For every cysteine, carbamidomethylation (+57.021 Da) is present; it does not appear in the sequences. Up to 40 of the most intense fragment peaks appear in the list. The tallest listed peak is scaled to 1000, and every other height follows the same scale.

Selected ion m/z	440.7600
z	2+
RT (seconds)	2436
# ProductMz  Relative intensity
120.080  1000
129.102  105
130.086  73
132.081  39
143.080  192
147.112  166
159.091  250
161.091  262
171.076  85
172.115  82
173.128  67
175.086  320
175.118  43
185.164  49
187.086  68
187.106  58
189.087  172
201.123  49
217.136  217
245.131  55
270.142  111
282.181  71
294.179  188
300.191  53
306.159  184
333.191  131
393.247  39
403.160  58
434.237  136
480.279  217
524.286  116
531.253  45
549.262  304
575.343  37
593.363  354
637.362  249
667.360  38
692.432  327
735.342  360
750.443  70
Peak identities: 147.11 -> y1 +K, 294.18 -> y2 +F, 393.25 -> y3 +V, 480.28 -> y4 +S, 593.36 -> y5 +L, 692.43 -> y6 +V, 189.09 -> b2 +ST, 129.10 -> y1-H2O, 130.09 -> y1-NH3, 171.08 -> b2-H2O, 270.14 -> b3-H2O, 161.09 -> a2, 173.13 -> internal TV-CO, 187.11 -> internal SV, 201.12 -> internal TV, 282.18 -> internal VLS-H2O, 300.19 -> internal VLS, 120.08 -> Imm-F
Putative peptide: STVLSVFK
Reliability: confident
Mods: none; Molecular formula: C41H69N9O12; Monoisotopic mass: 879.5066 Da; Error: -1.3 ppm; Intensity explained: 53%; From protein: Probable V-type proton ATPase subunit H 1 (vha-18, Q20666); Precursor neutral mass: 879.505 Da; Residues whose order the peaks leave open: S1-T2

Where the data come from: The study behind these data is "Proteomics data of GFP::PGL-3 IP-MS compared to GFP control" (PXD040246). Organism(s): Caenorhabditis elegans. Digestion protease: trypsin. Setup: Orbitrap Exploris 480, HCD.